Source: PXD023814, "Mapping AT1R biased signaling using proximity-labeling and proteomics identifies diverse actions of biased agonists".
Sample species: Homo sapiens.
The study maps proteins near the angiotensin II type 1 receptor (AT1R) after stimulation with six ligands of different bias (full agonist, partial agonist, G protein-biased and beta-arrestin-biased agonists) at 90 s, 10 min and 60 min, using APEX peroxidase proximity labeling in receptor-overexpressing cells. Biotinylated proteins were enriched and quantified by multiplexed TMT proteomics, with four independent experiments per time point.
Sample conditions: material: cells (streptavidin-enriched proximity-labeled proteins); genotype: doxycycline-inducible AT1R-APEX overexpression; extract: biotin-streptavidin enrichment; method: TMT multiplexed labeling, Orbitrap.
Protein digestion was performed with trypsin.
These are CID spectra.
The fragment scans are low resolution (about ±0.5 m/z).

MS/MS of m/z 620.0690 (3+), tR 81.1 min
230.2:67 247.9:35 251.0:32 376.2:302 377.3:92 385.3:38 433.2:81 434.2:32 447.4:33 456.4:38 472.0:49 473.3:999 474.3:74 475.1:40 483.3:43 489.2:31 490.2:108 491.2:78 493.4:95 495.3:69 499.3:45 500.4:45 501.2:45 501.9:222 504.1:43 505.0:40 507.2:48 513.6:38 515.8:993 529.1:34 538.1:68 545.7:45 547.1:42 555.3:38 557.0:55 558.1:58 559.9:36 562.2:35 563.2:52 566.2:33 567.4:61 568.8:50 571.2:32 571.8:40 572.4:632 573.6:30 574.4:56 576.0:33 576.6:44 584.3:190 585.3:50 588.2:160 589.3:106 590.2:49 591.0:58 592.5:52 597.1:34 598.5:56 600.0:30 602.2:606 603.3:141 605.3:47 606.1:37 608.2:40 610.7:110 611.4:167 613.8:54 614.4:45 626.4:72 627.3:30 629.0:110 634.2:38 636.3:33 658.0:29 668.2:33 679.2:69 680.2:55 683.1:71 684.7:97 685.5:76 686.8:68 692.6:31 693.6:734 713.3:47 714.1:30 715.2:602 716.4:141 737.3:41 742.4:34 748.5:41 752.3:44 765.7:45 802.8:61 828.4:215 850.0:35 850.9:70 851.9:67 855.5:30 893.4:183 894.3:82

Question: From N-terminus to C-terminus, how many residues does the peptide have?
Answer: Residue count: 13.

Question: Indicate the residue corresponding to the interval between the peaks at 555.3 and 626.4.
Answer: The gap equals 71.1 and corresponds to alanine (A), which has a residue mass of 71.0.

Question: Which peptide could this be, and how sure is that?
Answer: [TMT6plex]-VLLAGPLHILEPK[TMT6plex] 99%

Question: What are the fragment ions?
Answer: 473.3 -> y2; 515.8 -> b8++; 693.6 -> b11++; 572.4 -> b9++; 602.2 -> y3; 715.2 -> y4; 376.2 -> y1; 828.4 -> y5; 584.3 -> y3-H2O; 893.4 -> b7; 588.2 -> y8++; 716.4 -> y4 M+1; 603.3 -> y3 M+1; 629.0 -> b10++; 377.3 -> y1 M+1; 894.3 -> b7 M+1; 474.3 -> y2 M+1; 626.4 -> b4; 585.3 -> y3-H2O M+1; 555.3 -> b3; 627.3 -> b4 M+1

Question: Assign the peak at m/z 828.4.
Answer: The ion at m/z 828.4 is y5, corresponding to the last 5 residues (ILEPK), charge 1+.